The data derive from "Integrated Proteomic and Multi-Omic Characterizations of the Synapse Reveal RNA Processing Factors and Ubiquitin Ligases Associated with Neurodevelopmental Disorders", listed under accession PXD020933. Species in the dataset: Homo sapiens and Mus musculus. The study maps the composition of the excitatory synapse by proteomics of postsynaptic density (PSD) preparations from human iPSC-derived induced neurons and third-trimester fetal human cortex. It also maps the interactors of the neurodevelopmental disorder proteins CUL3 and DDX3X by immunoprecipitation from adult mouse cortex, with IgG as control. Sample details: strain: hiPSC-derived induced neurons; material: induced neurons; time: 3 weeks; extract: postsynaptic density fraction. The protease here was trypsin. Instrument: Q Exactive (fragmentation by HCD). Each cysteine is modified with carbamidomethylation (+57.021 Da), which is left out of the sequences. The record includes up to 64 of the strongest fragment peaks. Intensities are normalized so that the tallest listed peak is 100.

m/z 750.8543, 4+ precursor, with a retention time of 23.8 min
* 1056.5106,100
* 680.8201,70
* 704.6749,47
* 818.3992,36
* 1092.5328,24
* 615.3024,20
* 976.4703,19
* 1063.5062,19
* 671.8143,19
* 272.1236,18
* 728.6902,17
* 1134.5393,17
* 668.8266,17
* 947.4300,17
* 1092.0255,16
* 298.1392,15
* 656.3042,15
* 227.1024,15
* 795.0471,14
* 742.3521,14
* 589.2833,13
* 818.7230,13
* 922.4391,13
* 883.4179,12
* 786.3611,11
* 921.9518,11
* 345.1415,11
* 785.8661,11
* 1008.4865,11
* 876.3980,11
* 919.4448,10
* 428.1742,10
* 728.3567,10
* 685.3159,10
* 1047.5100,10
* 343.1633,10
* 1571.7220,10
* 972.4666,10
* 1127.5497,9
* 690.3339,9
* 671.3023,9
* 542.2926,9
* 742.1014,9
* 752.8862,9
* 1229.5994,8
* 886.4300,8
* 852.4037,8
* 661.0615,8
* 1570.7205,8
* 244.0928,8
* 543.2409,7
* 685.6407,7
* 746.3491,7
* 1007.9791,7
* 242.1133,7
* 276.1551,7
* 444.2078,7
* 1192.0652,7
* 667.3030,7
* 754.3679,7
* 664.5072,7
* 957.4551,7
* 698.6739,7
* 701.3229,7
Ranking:
* GEGTTTAEAAPATGSKPDEPGKAGETPSEEK (confident)
Matched intensity: 58%; Cleavages seen: 18 of 30; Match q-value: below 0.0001; Protein match: Neuromodulin (GAP43, P17677); Location: 82-112; Measured neutral mass: 2999.388 Da
Explained peaks: 227.1024 EP internal, 244.0928 b3, 272.1236 AEA internal, 276.1551 y2, 343.1633 AEAA internal, 345.1415 b4, 428.1742 b5-H2O, 542.2926 PATGSK internal, 589.2833 y5, 615.3024 y12++, 671.3023 y13-NH3++, 690.3339 y6, 704.6749 y21+++, 728.3567 y22+++, 728.6902 y22+++ isotope, 746.3491 parent-H2O++++, 785.8661 y15++, 786.3611 y15++ isotope, 795.0471 y24+++, 818.7230 y25+++, 852.4037 y26+++, 876.3980 y8, 921.9518 y18++, 947.4300 y9, 972.4666 y19++, 1007.9791 y20++, 1008.4865 y20++ isotope, 1047.5100 y21-H2O++, 1056.5106 y21++, 1092.0255 y22++, 1092.5328 y22++ isotope, 1127.5497 y23++, 1192.0652 y24++, 1229.5994 y12, 1570.7205 y15, 1571.7220 y15 isotope